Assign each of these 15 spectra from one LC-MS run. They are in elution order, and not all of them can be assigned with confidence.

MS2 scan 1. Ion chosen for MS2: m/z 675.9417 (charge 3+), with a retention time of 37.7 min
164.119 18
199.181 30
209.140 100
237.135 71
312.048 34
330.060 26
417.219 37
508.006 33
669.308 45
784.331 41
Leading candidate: HVDTVC(+57.02)IS(+79.97)SYDHDNQR
Assignment confidence: weak
Runners-up: HVDT(+79.97)VC(+57.02)ISSYDHDNQR (very weak); HVDTVC(+57.02)ISS(+79.97)YDHDNQR (very weak)
These differ only in where the modification sits.
Labelled peaks (first sequence):
  417.219 y3+ +NQR
  669.308 y5+ +HD
  784.331 y6+ +D
  237.135 b2+ +HV
  209.140 a2+

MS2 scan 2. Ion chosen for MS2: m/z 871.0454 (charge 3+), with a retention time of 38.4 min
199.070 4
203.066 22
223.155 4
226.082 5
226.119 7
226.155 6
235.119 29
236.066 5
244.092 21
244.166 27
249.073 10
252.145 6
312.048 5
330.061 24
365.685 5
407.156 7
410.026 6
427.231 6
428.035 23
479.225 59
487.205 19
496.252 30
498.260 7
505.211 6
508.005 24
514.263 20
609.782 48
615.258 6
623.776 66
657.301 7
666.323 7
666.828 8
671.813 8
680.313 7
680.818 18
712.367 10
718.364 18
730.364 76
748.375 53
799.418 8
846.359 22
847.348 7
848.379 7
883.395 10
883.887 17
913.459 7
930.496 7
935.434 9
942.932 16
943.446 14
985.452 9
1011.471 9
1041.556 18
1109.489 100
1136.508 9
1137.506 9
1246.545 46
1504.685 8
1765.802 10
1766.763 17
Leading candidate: SSSFNTDRVDHIYQDPHSS(+79.97)NPK
Assignment confidence: moderate
Runners-up: SSSFNTDRVDHIYQDPHS(+79.97)SNPK (very weak)
These differ only in where the modification sits.
Labelled peaks (first sequence):
  244.166 y2+ +PK
  846.359 y7+
  1109.489 b10+
  1246.545 b11+ +H
  623.776 b11++
  680.313 b12++ +I
  883.395 b15++ +YQD
  226.155 y2-H2O+
  427.231 y4-H3PO4+
  514.263 y5-H3PO4+
  748.375 y7-H3PO4+
  244.092 b3-H2O+
  505.211 b5-H2O+
  615.258 b11-NH3++
  671.813 b12-NH3++
  1504.685 b13-H2O+
  407.156 YQD internal

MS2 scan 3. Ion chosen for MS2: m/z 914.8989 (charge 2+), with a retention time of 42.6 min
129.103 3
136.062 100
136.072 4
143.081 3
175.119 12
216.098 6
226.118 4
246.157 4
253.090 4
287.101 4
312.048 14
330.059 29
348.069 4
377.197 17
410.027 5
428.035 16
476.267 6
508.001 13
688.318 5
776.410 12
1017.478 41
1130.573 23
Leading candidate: NTDNGVIGS(+79.97)DQTAVMAR
Assignment confidence: very strong
Runners-up: none in contention
Labelled peaks:
  175.119 y1+ +R
  246.157 y2+ +A
  377.197 y3+ +M
  476.267 y4+ +V
  776.410 y7+ +QTA
  216.098 b2+ +NT
  1017.478 y10-H3PO4+
  1130.573 y11-H3PO4+
  287.101 DNG internal

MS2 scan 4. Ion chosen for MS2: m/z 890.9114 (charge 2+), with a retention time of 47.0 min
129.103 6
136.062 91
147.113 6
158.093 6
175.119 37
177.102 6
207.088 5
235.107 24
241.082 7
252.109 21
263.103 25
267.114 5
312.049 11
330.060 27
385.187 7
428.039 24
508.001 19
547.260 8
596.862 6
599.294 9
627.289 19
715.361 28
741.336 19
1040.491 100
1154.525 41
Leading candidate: DFLNHNPNNPAWADR
Assignment confidence: strong
Runners-up: none in contention
Labelled peaks:
  175.119 y1+ +R
  547.260 y4+ +WAD
  715.361 y6+ +PA
  1040.491 y9+ +PNN
  1154.525 y10+ +N
  263.103 b2+ +DF
  627.289 b5+ +LNH
  741.336 b6+ +N
  158.093 y1-NH3+
  235.107 a2+
  599.294 a5+
  252.109 NH internal

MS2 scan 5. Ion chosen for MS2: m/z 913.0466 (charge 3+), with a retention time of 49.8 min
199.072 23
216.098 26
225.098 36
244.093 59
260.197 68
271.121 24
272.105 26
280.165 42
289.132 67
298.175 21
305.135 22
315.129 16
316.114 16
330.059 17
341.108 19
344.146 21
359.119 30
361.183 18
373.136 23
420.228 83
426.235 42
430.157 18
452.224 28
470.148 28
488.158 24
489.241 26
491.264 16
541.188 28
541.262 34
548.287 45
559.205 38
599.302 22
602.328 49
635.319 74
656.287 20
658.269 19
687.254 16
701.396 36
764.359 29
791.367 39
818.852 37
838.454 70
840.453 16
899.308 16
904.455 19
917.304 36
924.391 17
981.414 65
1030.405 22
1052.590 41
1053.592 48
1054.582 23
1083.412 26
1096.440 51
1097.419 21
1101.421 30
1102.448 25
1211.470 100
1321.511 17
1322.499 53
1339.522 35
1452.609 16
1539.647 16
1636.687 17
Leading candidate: DGAEDAQDDLAPSIQDDGC(+57.02)ESGAC(+57.02)KI
Assignment confidence: very strong
Runners-up: none in contention
Labelled peaks:
  260.197 y2+ +KI
  420.228 y3+ +C(+57.02)
  491.264 y4+ +A
  548.287 y5+ +G
  635.319 y6+ +S
  764.359 y7+ +E
  924.391 y8+ +C(+57.02)
  981.414 y9+ +G
  1096.440 y10+ +D
  1211.470 y11+ +D
  1339.522 y12+ +Q
  1452.609 y13+ +I
  1539.647 y14+ +S
  1636.687 y15+ +P
  818.852 y15++
  244.093 b3+ +DGA
  373.136 b4+ +E
  488.158 b5+ +D
  559.205 b6+ +A
  687.254 b7+ +Q
  917.304 b9+ +DD
  1030.405 b10+ +L
  1101.421 b11+ +A
  1321.511 y12-H2O+
  1322.499 y12-NH3+
  470.148 b5-H2O+
  541.188 b6-H2O+
  899.308 b9-H2O+
  1083.412 b11-H2O+
  216.098 a3+
  280.165 PSI-H2O internal
  289.132 C(+57.02)K internal
  298.175 PSI internal
  315.129 DAQ internal
  316.114 AED internal
  344.146 DDL internal
  359.119 QDD internal
  426.235 PSIQ internal
  430.157 DAQD internal
  541.262 PSIQD internal
  656.287 PSIQDD internal

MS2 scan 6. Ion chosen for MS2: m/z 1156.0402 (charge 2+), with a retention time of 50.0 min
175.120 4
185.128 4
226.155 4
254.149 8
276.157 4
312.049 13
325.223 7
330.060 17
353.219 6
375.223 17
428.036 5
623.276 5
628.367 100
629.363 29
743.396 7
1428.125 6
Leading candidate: IAAGDTSNLGDTS(+79.97)TLADPGVVEK
Assignment confidence: very weak
Runners-up: IAAGDTSNLGDTST(+79.97)LADPGVVEK (very weak); IAAGDTSNLGDT(+79.97)STLADPGVVEK (very weak); IAAGDTS(+79.97)NLGDTSTLADPGVVEK (very weak)
These differ only in where the modification sits.
Labelled peaks (first sequence):
  276.157 y2+ +EK
  375.223 y3+ +V
  628.367 y6+ +PGV
  743.396 y7+ +D
  185.128 b2+ +IA
  254.149 PGV internal
  353.219 PGVV internal

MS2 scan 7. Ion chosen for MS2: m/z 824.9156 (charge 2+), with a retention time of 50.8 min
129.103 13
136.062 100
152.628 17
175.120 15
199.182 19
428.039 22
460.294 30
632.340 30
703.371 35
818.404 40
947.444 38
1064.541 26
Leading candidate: LLTNM(+15.99)IEDAGDLATR
Assignment confidence: strong
Runners-up: none in contention
Labelled peaks:
  175.120 y1+ +R
  460.294 y4+ +LAT
  632.340 y6+ +GD
  703.371 y7+ +A
  818.404 y8+ +D
  947.444 y9+ +E
  199.182 a2+

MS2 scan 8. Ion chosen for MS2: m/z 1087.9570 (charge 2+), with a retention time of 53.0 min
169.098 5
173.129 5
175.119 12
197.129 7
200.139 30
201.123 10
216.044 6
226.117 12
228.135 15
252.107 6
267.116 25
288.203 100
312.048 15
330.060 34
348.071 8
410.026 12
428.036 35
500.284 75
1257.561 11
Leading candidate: NLSSFAAEGS(+79.97)EC(+57.02)QVDPDLR
Assignment confidence: strong
Runners-up: none in contention
Labelled peaks:
  175.119 y1+ +R
  288.203 y2+ +L
  500.284 y4+ +PD
  228.135 b2+ +NL
  1257.561 y11-H3PO4+
  200.139 a2+
  173.129 LS-CO internal
  201.123 LS internal

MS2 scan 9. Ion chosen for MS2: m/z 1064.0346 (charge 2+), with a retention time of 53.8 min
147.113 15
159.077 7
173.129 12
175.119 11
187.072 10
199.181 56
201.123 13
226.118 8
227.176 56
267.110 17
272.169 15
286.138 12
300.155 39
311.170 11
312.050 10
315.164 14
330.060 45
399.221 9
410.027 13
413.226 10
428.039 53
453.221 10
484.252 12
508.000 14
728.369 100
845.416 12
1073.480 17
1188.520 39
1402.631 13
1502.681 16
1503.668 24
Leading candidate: ILIGEVTNVDESEPFAHEK
Assignment confidence: strong
Runners-up: none in contention
Labelled peaks:
  147.113 y1+ +K
  484.252 y4+ +AHE
  728.369 y6+ +PF
  1188.520 y10+
  1502.681 y13+ +TNV
  227.176 b2+ +IL
  199.181 a2+
  159.077 GE-CO internal
  173.129 VT-CO internal
  187.072 GE internal
  201.123 VT internal
  267.110 HE internal
  286.138 GEV internal
  300.155 IGE internal
  315.164 VTN internal

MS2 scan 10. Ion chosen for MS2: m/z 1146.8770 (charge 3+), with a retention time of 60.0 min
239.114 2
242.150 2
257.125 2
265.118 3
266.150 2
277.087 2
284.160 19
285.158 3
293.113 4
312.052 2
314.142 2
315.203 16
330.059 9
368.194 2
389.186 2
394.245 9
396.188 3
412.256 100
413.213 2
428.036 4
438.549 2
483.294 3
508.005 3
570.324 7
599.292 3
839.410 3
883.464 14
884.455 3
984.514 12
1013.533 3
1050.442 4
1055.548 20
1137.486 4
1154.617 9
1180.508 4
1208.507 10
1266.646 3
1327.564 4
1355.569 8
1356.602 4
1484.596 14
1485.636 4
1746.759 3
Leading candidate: YEEEVDRESAFEM(+15.99)LQQGVQVATGQQSAPPAK
Assignment confidence: strong
Runners-up: none in contention
Labelled peaks:
  315.203 y3+ +PAK
  412.256 y4+ +P
  483.294 y5+ +A
  242.150 y5++
  570.324 y6+ +S
  883.464 y9+ +GQQ
  984.514 y10+ +T
  1055.548 y11+ +A
  1154.617 y12+ +V
  293.113 b2+ +YE
  1050.442 b8+
  1208.507 b10+ +SA
  1355.569 b11+ +F
  394.245 y4-H2O+
  265.118 a2+
  1180.508 a10+
  257.125 QQ internal
  266.150 APP internal
  277.087 EM(+15.99) internal
  285.158 QGV internal
  389.186 M(+15.99)LQ internal
  413.213 QQGV internal

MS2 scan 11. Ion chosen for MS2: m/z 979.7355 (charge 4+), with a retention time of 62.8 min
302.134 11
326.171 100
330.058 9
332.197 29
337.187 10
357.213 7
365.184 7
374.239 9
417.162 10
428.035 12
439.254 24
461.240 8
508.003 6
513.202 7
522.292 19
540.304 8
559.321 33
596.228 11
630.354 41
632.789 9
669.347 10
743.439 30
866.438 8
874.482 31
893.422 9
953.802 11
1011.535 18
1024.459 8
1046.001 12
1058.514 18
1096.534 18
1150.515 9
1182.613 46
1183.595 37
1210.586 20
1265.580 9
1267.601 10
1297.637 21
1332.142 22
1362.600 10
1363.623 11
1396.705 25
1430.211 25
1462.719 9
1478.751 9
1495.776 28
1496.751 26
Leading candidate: FLAETDQGPVPVEITEVEDDHVVVDGNHMLAGQNLK
Assignment confidence: strong
Runners-up: none in contention
Labelled peaks:
  374.239 y3+ +NLK
  559.321 y5+ +GQ
  630.354 y6+ +A
  743.439 y7+ +L
  874.482 y8+ +M
  1011.535 y9+ +H
  1182.613 y11+ +GN
  1297.637 y12+ +D
  1396.705 y13+ +V
  1495.776 y14+ +V
  866.438 y16++ +HV
  1046.001 y19++ +EDD
  1210.586 y22++ +TEV
  332.197 b3+ +FLA
  461.240 b4+ +E
  1058.514 b10+
  1496.751 b14+
  357.213 y3-NH3+
  1478.751 b14-H2O+
  302.134 AET internal
  326.171 PVE internal
  417.162 AETD internal
  439.254 PVEI internal
  522.292 PVPVE internal
  540.304 PVEIT internal
  669.347 PVEITE internal

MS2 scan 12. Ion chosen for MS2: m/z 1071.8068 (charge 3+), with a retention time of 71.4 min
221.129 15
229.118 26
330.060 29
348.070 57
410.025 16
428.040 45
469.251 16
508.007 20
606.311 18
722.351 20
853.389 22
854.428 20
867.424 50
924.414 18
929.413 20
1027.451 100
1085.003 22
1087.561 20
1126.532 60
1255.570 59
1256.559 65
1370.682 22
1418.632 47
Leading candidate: DLELGGHMASYQSSATFYEVC(+57.02)FNHFFR
Assignment confidence: strong
Runners-up: none in contention
Labelled peaks:
  469.251 y3+ +FFR
  606.311 y4+ +H
  867.424 y6+ +FN
  1027.451 y7+ +C(+57.02)
  1126.532 y8+ +V
  1255.570 y9+ +E
  1418.632 y10+ +Y
  229.118 b2+ +DL
  722.351 b7+
  853.389 b8+ +M
  924.414 b9+ +A
  1085.003 b20-H2O++

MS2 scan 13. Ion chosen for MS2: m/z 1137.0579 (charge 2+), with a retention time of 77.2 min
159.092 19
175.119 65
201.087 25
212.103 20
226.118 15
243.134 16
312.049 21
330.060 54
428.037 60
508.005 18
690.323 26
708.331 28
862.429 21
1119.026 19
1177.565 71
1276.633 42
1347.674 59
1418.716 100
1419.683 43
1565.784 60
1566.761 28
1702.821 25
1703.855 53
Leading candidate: EALEQHFAAVWEVMSAGIER
Assignment confidence: strong
Runners-up: none in contention
Labelled peaks:
  175.119 y1+ +R
  1177.565 y10+
  1276.633 y11+ +V
  1347.674 y12+ +A
  1418.716 y13+ +A
  1565.784 y14+ +F
  1702.821 y15+ +H
  201.087 b2+ +EA
  708.331 b6+
  690.323 b6-H2O+
  243.134 LE internal
  159.092 imm(W)

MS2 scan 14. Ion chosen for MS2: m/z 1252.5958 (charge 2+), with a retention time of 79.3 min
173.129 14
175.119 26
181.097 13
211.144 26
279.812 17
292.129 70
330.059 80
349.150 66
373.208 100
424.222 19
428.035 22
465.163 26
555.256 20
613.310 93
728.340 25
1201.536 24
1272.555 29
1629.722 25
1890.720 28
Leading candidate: YQGVVGLEGDTLAAC(+57.02)LEDYFQR
Assignment confidence: strong
Runners-up: none in contention
Labelled peaks:
  175.119 y1+ +R
  613.310 y4+ +YFQ
  728.340 y5+ +D
  1201.536 y9+
  292.129 b2+ +YQ
  349.150 b3+ +G

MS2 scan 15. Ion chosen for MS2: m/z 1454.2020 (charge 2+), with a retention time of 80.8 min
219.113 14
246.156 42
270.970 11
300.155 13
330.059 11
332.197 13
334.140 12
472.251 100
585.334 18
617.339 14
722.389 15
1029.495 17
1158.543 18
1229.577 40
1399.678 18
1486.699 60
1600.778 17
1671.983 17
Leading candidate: FAILDAVNGDEYLSGLAEC(+57.02)FHLPEAR
Assignment confidence: strong
Runners-up: none in contention
Labelled peaks:
  246.156 y2+ +AR
  472.251 y4+ +PE
  585.334 y5+ +L
  722.389 y6+ +H
  1029.495 y8+ +C(+57.02)F
  1158.543 y9+ +E
  1229.577 y10+ +A
  1399.678 y12+ +GL
  1486.699 y13+ +S
  219.113 b2+ +FA
  332.197 b3+ +I
  300.155 LDA internal

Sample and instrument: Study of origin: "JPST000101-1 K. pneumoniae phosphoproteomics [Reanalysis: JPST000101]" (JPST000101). The origin of the sample is Klebsiella pneumoniae. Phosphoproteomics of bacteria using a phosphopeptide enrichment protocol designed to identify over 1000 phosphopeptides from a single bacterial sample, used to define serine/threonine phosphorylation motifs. Sample conditions: extract: phosphopeptide enrichment. Digested with trypsin. Mass spectrometer: TripleTOF 5600.